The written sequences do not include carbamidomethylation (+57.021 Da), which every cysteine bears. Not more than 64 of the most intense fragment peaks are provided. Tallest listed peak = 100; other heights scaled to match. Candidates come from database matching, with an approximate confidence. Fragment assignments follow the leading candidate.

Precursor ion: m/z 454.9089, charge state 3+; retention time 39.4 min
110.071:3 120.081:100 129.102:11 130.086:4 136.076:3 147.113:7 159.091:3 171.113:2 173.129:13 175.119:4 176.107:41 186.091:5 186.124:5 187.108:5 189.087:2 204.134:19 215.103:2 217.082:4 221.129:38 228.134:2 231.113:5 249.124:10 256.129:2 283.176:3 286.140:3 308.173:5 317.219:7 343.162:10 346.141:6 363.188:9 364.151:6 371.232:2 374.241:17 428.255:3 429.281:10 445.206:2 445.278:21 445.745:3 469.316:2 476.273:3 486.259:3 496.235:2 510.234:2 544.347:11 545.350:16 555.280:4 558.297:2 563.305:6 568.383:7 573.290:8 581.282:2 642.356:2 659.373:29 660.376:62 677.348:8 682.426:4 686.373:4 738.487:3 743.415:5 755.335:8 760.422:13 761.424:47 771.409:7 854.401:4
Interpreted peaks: 129.10 y1-H2O, 130.09 y1-NH3, 147.11 y1, 363.19 y3, 371.23 b3, 476.27 y4, 486.26 b4, 555.28 b5-H2O, 563.31 y5, 573.29 b5, 677.35 y6, 686.37 b6
ID: KLEDSLNSLSEK
Estimated confidence: 90%
Mods: none | Elemental formula: C57H99N15O23 | Calculated monoisotopic mass: 1361.7038 Da | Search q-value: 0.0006 | Source protein: Uncharacterized protein (KIW84_074098, A0A9D4VSV0) | Residues: 711-722 | Precursor neutral mass: 1361.705 Da | Residues the ladder does not order: K1-E3, S10-E11
Likely interfering peptide: FTDVAGLGK, 2+, precursor 454.25. Ions: 204.13 y2, 249.12 b2, 317.22 y3, 364.15 b3, 374.24 y4, 445.28 y5, 544.35 y6, 659.37 y7, 760.42 y8

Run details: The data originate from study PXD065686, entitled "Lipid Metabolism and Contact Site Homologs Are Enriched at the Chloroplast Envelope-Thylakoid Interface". Sample organism: Lathyrus oleraceus. Sample conditions: material: chloroplast membrane fraction; extract: sucrose gradient membrane fraction, in-gel tryptic digest. Proteins were subjected to digestion with trypsin. Instrument for these spectra: Orbitrap Eclipse.